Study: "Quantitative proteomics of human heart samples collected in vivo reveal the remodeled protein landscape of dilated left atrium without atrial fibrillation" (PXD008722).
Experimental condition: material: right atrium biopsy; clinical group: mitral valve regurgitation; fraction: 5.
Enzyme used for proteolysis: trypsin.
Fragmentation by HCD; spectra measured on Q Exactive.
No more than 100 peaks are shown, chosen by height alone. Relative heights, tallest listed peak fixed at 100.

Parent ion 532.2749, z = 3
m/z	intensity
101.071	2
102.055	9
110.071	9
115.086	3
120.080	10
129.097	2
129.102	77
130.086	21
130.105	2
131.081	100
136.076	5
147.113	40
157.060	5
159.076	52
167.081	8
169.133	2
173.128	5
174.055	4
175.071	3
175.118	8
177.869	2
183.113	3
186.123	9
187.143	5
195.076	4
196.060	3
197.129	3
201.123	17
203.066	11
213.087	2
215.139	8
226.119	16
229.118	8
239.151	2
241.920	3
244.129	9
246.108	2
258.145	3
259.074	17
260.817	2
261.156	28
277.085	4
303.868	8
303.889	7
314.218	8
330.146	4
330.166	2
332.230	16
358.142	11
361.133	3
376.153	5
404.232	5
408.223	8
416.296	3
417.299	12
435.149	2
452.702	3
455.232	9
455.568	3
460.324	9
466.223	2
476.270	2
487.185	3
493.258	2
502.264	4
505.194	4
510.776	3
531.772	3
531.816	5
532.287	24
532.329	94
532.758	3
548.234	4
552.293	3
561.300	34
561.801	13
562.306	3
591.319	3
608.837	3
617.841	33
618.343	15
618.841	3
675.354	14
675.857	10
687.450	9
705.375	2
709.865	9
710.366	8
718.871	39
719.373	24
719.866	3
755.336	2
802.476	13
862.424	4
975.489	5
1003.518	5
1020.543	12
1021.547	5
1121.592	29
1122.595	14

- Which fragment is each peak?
  147.113 -> y1+, 332.230 -> y3+, 460.324 -> y4+, 687.450 -> y6+, 802.476 -> y7+, 1020.543 -> y8+, 510.776 -> y8++, 1121.592 -> y9+, 561.300 -> y9++, 617.841 -> y10++, 675.354 -> y11++, 718.871 -> y12++, 159.076 -> b2+, 246.108 -> b3+, 361.133 -> b4+, 129.102 -> y1-H2O+, 130.086 -> y1-NH3+, 314.218 -> y3-H2O+, 1003.518 -> y8-NH3+, 502.264 -> y8-NH3++, 552.293 -> y9-H2O++, 608.837 -> y10-H2O++, 709.865 -> y12-H2O++, 131.081 -> a2+, 175.071 -> int(SD-CO), 186.123 -> int(KG), 187.143 -> int(LT-CO), 197.129 -> int(LT-H2O), 201.123 -> int(DL-CO), 203.066 -> int(SD), 215.139 -> int(LT), 229.118 -> int(DL), 330.166 -> int(DLT), 435.149 -> int(TW(diox)D), 548.234 -> int(DLTW(diox)), 130.105 -> y1-H2O+ isotope, 561.801 -> y9++ isotope, 562.306 -> y9++ 2nd isotope, 618.343 -> y10++ isotope, 618.841 -> y10++ 2nd isotope, 675.857 -> y11++ isotope, 710.366 -> y12-H2O++ isotope, 719.373 -> y12++ isotope, 1021.547 -> y8+ isotope, 1122.595 -> y9+ isotope

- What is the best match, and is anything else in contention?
  SASDLTW(diox)DNLKGKK
How sure: 0.90

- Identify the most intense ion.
  m/z 131.081 represents a2+, namely the first 2 residues (SA), charge 1+, minus CO.

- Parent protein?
  Serotransferrin (TF, P02787), residues 454 to 467.

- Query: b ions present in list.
  b2, b3 and b4.